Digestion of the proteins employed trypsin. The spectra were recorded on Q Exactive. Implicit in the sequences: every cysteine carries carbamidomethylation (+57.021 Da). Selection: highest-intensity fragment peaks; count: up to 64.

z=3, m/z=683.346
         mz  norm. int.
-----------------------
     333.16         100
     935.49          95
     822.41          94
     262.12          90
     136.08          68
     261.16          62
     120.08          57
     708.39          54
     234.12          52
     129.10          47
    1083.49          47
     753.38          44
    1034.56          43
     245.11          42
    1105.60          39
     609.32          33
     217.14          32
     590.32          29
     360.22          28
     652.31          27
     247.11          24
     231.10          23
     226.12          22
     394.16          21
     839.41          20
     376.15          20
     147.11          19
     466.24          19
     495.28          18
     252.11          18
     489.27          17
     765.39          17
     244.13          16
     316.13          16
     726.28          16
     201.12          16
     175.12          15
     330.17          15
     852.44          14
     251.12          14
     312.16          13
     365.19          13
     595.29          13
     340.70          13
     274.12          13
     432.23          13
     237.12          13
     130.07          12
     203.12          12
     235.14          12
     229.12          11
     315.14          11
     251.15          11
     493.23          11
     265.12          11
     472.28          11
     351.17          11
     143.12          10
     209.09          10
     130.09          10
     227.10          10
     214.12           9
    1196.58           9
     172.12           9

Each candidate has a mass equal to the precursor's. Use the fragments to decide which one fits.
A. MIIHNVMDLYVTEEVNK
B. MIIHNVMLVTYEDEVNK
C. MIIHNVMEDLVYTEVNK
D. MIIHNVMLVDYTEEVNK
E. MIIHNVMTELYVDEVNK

Option C: MIIHNVMEDLVYTEVNK.

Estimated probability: 0.99
Annotation:
129.10: y1-H2O
130.09: y1-NH3
136.08: Y immonium
147.11: y1
217.14: a2
244.13: y2-NH3
261.16: y2
312.16: internal TEV-H2O
330.17: internal TEV
351.17: internal HNV
360.22: y3
365.19: internal IHN
394.16: internal YTE
489.27: y4
493.23: internal VYTE
495.28: b4
590.32: y5
609.32: b5
708.39: b6
753.38: y6
852.44: y7
1083.49: b9
1196.58: b10